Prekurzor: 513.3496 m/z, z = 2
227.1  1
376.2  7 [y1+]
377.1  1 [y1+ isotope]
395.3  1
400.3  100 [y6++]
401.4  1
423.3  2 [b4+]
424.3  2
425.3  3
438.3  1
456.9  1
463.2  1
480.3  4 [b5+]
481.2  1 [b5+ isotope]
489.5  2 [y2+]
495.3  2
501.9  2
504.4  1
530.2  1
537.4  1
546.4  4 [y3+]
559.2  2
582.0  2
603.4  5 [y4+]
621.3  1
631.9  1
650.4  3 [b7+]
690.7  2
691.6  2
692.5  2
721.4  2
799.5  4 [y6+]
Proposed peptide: ILPVGGIK(tmt) (prob. 0.99)
Modifications: a TMT 6/10/11-plex tag on K8
Chemical formula: C46[13C]4H89N10[15N]O11
Matched intensity: 80%
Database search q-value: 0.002
Taxon: Homo sapiens
Residues whose order the peaks leave open: P3-V4

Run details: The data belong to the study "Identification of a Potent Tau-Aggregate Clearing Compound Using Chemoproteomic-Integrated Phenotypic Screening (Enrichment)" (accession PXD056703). Organism: Homo sapiens. Protease used: trypsin. Instrument: Orbitrap Fusion Lumos, CID. The fragment scans are low resolution (about ±0.5 m/z).